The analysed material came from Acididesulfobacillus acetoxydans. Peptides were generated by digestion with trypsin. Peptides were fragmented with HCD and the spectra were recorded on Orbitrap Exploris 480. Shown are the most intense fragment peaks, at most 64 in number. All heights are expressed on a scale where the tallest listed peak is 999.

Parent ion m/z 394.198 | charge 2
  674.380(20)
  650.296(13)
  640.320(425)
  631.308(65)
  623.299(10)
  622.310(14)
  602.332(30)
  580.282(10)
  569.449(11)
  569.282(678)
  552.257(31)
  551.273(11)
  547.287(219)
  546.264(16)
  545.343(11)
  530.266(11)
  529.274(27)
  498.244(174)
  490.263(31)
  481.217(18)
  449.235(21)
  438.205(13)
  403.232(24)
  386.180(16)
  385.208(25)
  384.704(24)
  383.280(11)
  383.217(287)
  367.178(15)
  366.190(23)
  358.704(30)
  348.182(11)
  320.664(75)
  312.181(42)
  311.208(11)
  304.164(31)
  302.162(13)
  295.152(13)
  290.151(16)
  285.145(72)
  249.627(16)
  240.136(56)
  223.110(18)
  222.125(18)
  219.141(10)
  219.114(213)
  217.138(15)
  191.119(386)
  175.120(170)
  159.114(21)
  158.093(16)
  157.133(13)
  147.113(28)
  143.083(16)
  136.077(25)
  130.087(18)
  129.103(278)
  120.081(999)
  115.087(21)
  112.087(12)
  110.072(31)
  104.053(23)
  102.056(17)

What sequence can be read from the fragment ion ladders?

The neutral mass calculated from the precursor m/z 394.198 and charge 2+ is 786.381 Da.

y series, C-terminal residue first, counted from water plus a proton (19.018):
y1 175.120: +156.102 = R
y2 312.181: +137.061 = H
y3 383.217: +71.036 = A
y4 498.244: +115.027 = D
y5 569.282: +71.038 = A
y6 640.320: +71.038 = A
Beyond the last y ion, up to the whole peptide (MH+): 147.07 = F

The b series goes from the N-terminus, and its starting value is a proton (1.007):
b2 219.114: +218.107 = possibly A + F
b3 290.151: +71.037 = A

Match = FAADAHR, mass (calc.) = 786.377 Da.

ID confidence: 99%
Matched peaks:
- 120.081: immonium F
- 569.282: y5
- 640.320: y6
- 191.119: a2
- 383.217: y3
- 219.114: b2
- 498.244: y4
- 175.120: y1
- 320.664: y6^2
- 285.145: y5^2
- 312.181: y2
- 552.257: y5-17
- 110.072: immonium H
- 366.190: y3-17
- 115.087: internal AA-28
- 481.217: y4-17
- 143.083: internal AA
- 158.093: y1-17
- 290.151: b3
- 249.627: y4^2
- 622.310: y6-18
- 295.152: y2-17
- 112.087: immonium R-17
- 551.273: y5-18
- 623.299: y6-17